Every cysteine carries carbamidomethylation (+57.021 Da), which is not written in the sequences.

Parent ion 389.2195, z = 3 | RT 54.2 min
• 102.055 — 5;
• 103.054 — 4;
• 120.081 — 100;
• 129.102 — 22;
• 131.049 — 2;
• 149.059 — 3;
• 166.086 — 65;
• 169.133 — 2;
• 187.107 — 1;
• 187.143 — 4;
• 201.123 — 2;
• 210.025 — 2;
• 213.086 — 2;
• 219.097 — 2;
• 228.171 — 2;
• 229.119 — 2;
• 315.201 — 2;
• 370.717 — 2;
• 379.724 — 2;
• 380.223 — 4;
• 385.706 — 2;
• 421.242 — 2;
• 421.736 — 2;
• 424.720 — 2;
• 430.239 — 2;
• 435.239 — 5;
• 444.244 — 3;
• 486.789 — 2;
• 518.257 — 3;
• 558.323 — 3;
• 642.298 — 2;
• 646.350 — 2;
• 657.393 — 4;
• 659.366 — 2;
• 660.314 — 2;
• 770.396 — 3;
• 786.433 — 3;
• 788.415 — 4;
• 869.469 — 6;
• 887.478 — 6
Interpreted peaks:
102.055	Imm-E
120.081	Imm-F
166.086	y1
201.123	internal VE-28
228.171	b2
229.119	internal VE
380.223	y3
435.239	b8-18^2
444.244	b8^2
558.323	b5
657.393	b6
786.433	b7
869.469	b8-18
887.478	b8
Likeliest peptide: VKKSDVETIF
Probability correct: 0.98
Modifications: none; Elemental formula: C53H88N12O17; Monoisotopic mass: 1164.6390 Da; Precursor error: -2.0 ppm; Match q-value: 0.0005; Protein's organism: Homo sapiens

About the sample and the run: Origin (species): Homo sapiens. The sample: material: prefrontal cortex, sarkosyl-insoluble filament extract; clinical group: FTLD-TDP type C; extract: sarkosyl-insoluble, chymotrypsin digest; fraction: 2. Protease for the digest: chymotrypsin. Mass spectrometer Q Exactive Plus, fragmentation HCD.